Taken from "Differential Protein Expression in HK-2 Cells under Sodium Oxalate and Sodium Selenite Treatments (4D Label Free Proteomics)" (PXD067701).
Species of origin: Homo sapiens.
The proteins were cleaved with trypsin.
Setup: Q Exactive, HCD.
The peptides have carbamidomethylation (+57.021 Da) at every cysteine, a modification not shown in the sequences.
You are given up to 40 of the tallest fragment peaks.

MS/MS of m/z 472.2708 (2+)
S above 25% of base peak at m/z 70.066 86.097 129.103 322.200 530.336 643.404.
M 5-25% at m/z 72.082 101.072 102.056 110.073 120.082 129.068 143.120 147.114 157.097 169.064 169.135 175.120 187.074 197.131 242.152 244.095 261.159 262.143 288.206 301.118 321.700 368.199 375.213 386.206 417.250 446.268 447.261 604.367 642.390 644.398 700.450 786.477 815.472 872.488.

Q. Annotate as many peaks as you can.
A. 175.120 = y1; 288.206 = y2; 417.250 = y3; 530.336 = y4; 700.450 = y6; 815.472 = y7; 872.488 = y8; 129.068 = b2; 244.095 = b3; 301.118 = b4; 101.072 = a2; 86.097 = imm(L/I); 102.056 = imm(E)

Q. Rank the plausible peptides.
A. AGDGLIELR
Estimated confidence: 99%

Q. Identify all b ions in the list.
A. b2, b3 and b4.

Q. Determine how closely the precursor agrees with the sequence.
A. The calculated m/z comes out at 472.2640, for an error of +14.4 ppm.